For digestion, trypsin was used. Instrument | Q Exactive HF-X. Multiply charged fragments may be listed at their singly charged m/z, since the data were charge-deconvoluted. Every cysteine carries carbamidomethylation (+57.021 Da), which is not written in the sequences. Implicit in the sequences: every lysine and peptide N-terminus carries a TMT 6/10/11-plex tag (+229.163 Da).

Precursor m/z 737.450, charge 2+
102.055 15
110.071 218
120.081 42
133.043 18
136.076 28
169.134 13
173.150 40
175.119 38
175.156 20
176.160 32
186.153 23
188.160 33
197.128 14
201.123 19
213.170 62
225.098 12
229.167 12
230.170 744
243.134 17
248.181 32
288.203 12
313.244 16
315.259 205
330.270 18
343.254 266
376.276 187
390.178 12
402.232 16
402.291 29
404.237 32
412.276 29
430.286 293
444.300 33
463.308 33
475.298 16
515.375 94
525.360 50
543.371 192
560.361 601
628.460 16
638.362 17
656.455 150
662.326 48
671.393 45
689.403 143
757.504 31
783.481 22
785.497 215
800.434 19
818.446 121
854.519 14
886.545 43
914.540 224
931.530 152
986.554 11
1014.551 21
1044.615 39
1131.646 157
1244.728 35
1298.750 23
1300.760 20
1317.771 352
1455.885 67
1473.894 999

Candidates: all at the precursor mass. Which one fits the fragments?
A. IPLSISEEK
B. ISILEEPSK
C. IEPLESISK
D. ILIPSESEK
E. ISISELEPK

Option: B; peptide: ISILEEPSK.

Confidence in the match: 0.99
Labelled peaks: parent = 1473.894, intact tag = 230.170, y3 = 560.361, b2 = 430.286, b1 = 343.254, b6 = 914.540, b5 = 785.497, a1 = 315.259, b3 = 543.371, y1 = 376.276, y8 = 1131.646, y6 = 931.530, b4 = 656.455, y4 = 689.403, y5 = 818.446, a3 = 515.375, b3-H2O = 525.360, y4-H2O = 671.393, a6 = 886.545, y7 = 1044.615, y2 = 463.308, a5 = 757.504, a2 = 402.291, b2-H2O = 412.276, y5-H2O = 800.434, internal SI = 201.123, internal LE = 243.134, a4 = 628.460, imm E = 102.055